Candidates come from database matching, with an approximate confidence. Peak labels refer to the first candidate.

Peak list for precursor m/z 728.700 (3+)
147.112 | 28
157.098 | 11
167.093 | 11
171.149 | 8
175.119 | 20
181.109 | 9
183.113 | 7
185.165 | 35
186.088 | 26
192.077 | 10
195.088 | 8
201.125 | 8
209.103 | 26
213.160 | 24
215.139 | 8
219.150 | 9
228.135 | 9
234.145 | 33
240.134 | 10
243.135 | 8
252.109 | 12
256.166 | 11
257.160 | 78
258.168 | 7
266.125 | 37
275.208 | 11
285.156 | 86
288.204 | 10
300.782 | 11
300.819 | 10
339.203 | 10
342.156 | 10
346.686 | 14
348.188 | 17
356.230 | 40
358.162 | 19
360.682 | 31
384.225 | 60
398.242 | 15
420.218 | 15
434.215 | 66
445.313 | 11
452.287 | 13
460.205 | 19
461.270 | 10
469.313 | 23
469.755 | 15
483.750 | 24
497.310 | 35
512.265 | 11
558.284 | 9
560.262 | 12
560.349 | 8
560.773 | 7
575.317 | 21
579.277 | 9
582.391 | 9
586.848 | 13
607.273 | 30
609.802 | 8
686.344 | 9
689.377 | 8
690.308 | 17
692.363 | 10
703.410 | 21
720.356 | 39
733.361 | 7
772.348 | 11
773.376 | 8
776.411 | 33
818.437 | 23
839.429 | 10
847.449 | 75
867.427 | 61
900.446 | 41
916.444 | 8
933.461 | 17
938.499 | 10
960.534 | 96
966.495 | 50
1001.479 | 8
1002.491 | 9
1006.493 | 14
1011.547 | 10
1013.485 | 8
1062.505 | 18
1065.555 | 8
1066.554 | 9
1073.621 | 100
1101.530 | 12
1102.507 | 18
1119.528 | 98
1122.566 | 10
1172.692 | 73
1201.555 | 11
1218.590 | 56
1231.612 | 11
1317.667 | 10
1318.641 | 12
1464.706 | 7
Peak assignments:
- y1, 147.112
- y2, 234.145
- y3, 348.188
- y4, 461.270
- y5, 575.317
- y6, 703.410
- y7, 818.437
- y8, 933.461
- y9, 1062.505
- y10, 1119.528
- y10 2+, 560.262
- y11, 1218.590
- y11 2+, 609.802
- y12, 1317.667
- b2, 209.103
- b3, 266.125
- b4, 460.205
- b5, 607.273
- b6, 720.356
- b6 2+, 360.682
- b7, 867.427
- b7 2+, 434.215
- b8, 966.495
- b8 2+, 483.750
- b9, 1065.555
- y5-NH3, 558.284
- y8-NH3, 916.444
- y10-NH3, 1102.507
- y11-NH3, 1201.555
- a2, 181.109
- a5, 579.277
- a6, 692.363
- a7, 839.429
- a8, 938.499
- internal VVG, 256.166
- internal KNL, 356.230
- internal GH(+57.02)FL, 512.265
- b9 13C, 1066.554
Assignment: AHGH(+57.02)FLFVVGEDDKNLNSK
Probability: 0.60
Not ruled out: AH(+57.02)GHFLFVVGEDDKNLNSK - 0.10

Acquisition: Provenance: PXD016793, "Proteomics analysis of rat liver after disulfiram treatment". Derived from Rattus norvegicus. The study asks how long-term dietary disulfiram changes the liver proteome in relation to its anti-obesity effects. Male Sprague-Dawley rats were fed standard diet alone or supplemented with a low or high dose of disulfiram for 12 weeks (8 per group). Livers were analysed by label-free proteomics. Sample conditions: strain: Sprague-Dawley; material: liver; treatment: disulfiram; dose: 100 mg/kg body weight; medium: standard diet; time: 12 weeks. Enzyme: trypsin. Acquisition details: instrument Q Exactive, fragmentation HCD.